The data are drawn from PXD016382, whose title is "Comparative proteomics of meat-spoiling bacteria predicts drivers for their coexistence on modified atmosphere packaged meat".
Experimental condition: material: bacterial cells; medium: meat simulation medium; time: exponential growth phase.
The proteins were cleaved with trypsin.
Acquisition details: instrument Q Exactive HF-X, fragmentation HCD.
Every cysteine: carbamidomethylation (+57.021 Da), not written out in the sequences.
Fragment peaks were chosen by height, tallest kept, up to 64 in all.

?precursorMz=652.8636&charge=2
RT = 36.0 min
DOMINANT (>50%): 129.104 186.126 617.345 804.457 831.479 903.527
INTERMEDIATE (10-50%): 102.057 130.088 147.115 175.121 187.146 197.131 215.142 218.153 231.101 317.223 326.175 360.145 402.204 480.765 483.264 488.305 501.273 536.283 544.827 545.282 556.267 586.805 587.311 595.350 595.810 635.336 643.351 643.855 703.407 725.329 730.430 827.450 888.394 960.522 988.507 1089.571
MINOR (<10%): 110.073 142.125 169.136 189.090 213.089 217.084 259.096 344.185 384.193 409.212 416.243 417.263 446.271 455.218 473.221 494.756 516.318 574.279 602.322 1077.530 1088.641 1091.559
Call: DTGKVTGTVEVAK
Assignment confidence: secure, 99%
PTMs: none; Elemental formula: C55H97N15O21; Precursor mass error: +11.0 ppm; Explained intensity: 40%; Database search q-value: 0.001; Taxon: Carnobacterium maltaromaticum; Observed mass: 1303.713 Da; Order not fixed by the main ion series: G7-V9
Matched peaks:
147.12,y1
218.15,y2
317.22,y3
446.27,y4
703.41,y7
804.46,y8
903.53,y9
516.32,y10^2+
1088.64,y11
544.83,y11^2+
595.35,y12^2+
217.08,b2
402.20,b4
501.27,b5
602.32,b6
988.51,b10
494.76,b10^2+
129.10,y1-H2O
130.09,y1-NH3
384.19,b4-H2O
483.26,b5-H2O
189.09,a2
643.86,precursor-H2O^2+
102.06,immonium E